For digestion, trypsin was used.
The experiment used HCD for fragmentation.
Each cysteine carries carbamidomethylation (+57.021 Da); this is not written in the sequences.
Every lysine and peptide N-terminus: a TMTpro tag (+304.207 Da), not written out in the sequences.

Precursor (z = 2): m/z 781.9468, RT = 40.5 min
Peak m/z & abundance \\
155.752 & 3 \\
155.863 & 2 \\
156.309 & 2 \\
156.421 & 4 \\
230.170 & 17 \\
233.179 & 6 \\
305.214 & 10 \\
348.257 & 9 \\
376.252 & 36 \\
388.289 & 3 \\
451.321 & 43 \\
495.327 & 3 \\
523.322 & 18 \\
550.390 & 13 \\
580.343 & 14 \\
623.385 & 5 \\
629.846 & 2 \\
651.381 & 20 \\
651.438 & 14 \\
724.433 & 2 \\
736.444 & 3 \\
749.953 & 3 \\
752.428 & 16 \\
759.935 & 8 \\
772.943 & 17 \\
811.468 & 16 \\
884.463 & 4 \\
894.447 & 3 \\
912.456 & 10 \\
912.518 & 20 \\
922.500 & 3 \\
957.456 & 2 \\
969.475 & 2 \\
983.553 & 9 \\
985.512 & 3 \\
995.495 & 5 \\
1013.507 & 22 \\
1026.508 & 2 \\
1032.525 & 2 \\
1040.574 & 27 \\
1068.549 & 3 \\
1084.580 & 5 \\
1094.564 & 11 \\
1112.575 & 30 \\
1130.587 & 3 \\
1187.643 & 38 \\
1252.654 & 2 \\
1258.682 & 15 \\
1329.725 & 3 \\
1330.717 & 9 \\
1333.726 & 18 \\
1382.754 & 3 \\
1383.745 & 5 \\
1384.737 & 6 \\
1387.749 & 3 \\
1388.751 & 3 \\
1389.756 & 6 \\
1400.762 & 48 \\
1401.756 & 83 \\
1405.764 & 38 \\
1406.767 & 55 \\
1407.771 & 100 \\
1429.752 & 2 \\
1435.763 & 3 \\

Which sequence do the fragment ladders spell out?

Precursor at m/z 781.9468 and 2+, hence neutral mass 1561.879 Da.

The y-ion series, read from the C-terminus, with a start of 19.018 (water plus a proton):
y1 451.321: +432.303 = K(+304.21)
y2 550.390: +99.069 = V
y3 651.438: +101.048 = T
y4 811.468: +160.030 = C(+57.02)
y5 912.518: +101.050 = T
y6 983.553: +71.035 = A
y7 1040.574: +57.021 = G
y8 1187.643: +147.069 = F
From the final y ion to the whole peptide (MH+): 375.24 = A with the terminal +304.21

From the N-terminus, the b series, with one proton (1.007) as its origin:
b1 376.252: +375.245 = A with the terminal +304.21
b2 523.322: +147.070 = F
b3 580.343: +57.021 = G
b4 651.381: +71.038 = A
b5 752.428: +101.047 = T
b6 912.456: +160.028 = C(+57.02)
b7 1013.507: +101.051 = T
b8 1112.575: +99.068 = V
(MH+ - H2O) less the final b ion: 432.30 = K(+304.21)

The matching sequence is AFGATCTVK, which has a calculated mass of 1561.878 Da.

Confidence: near certain
Annotated peaks: 305.214 -> whole tag, 348.257 -> a1, 376.252 -> b1, 451.321 -> y1, 495.327 -> a2, 523.322 -> b2, 550.390 -> y2, 580.343 -> b3, 623.385 -> a4, 651.381 -> b4, 651.438 -> y3, 724.433 -> a5, 752.428 -> b5, 772.943 -> precursor-H2O^2, 811.468 -> y4, 884.463 -> a6, 894.447 -> b6-H2O, 912.456 -> b6, 912.518 -> y5, 983.553 -> y6, 985.512 -> a7, 995.495 -> b7-H2O, 1013.507 -> b7, 1040.574 -> y7, 1084.580 -> a8, 1094.564 -> b8-H2O, 1112.575 -> b8, 1187.643 -> y8